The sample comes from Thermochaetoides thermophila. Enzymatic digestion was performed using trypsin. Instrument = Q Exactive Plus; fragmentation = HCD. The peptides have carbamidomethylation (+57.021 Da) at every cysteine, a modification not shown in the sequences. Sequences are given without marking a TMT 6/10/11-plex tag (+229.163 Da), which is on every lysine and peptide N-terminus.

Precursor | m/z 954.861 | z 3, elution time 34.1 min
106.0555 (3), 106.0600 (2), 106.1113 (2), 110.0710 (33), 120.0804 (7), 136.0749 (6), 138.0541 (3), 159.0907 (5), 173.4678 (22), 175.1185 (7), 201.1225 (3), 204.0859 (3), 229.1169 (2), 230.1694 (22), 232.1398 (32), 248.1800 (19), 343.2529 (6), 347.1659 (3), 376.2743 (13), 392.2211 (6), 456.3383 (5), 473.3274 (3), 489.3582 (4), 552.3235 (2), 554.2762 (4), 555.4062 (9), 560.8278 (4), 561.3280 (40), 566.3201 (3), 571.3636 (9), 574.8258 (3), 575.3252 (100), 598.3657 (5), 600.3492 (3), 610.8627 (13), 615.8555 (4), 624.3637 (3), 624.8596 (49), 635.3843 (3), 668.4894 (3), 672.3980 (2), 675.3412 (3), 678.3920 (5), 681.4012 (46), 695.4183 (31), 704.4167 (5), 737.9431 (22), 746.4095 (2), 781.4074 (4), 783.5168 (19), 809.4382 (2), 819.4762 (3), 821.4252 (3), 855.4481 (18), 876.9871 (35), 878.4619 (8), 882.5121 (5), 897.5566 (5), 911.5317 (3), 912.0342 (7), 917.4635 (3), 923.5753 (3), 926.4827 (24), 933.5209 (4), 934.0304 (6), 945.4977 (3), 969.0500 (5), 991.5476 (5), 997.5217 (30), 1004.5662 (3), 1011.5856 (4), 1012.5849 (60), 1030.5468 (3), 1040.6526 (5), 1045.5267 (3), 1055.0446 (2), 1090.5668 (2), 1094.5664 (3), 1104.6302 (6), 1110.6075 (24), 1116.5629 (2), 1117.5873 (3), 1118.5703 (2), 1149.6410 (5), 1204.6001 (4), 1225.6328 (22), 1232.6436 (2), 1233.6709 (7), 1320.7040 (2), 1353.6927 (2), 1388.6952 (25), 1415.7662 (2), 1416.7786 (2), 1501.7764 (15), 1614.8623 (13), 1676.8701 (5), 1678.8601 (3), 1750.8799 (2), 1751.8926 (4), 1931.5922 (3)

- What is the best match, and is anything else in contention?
    LLVLDGGDHVLLYDLAACPPGLVGR (confidence 0.99)

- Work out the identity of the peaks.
  110.0710 imm(H)
136.0749 imm(Y)
175.1185 y(1)
201.1225 int. LD-CO
229.1169 int. LD
230.1694 tag ion
232.1398 y(2)
343.2529 b(1)
456.3383 b(2)
555.4062 b(3)
566.3201 b(9)-H2O++
575.3252 b(9)++
598.3657 y(6)
615.8555 b(10)-H2O++
624.8596 b(10)++
668.4894 b(4)
672.3980 b(11)-H2O++
678.3920 y(7)-NH3
681.4012 b(11)++
695.4183 y(7)
737.9431 b(12)++
783.5168 b(5)
819.4762 b(13)++
855.4481 y(8)
876.9871 b(14)++
897.5566 b(7)
926.4827 y(9)
933.5209 b(15)++
934.0304 b(15)++ isotope
969.0500 b(16)++
997.5217 y(10)
1004.5662 b(17)++
1012.5849 b(8)
1110.6075 y(11)
1149.6410 b(9)
1225.6328 y(12)
1388.6952 y(13)
1501.7764 y(14)
1614.8623 y(15)

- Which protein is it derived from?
  Lethal giant larvae (Lgl)-like C-terminal domain-containing protein (CTHT_0016850, G0S2D5, Chaetomium thermophilum), residues 124 to 148.